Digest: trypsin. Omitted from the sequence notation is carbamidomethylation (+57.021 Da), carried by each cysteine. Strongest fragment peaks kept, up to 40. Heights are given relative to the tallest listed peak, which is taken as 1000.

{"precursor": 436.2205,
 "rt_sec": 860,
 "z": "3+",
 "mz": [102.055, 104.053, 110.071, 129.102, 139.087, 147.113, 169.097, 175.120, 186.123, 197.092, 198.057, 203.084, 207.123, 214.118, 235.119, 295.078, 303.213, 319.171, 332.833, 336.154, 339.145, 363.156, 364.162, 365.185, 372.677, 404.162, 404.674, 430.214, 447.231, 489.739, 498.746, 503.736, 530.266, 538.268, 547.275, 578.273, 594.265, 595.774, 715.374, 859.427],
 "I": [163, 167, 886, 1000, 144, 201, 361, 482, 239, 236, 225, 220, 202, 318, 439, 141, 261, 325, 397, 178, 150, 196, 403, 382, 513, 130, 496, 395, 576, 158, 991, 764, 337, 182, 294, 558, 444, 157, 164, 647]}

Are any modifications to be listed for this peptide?
No, there is none to report.

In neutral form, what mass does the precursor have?
The expression (m/z − 1.00728) × 3 evaluates to 1305.640 Da.

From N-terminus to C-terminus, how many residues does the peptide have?
It contains 12 residues.

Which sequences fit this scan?
1. VNPHGSGPEEKR, 99%

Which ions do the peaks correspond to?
{"102.06": "Imm-E", "110.07": "Imm-H", "175.12": "y1", "186.12": "a2", "197.09": "b2-NH3", "214.12": "b2", "303.21": "y2", "332.83": "y9^3+", "365.19": "y10^3+", "430.21": "y8^2+", "489.74": "y9-H2O^2+", "498.75": "y9^2+", "538.27": "y10-H2O^2+", "547.28": "y10^2+", "595.77": "y11-NH3^2+", "715.37": "y6", "859.43": "y8"}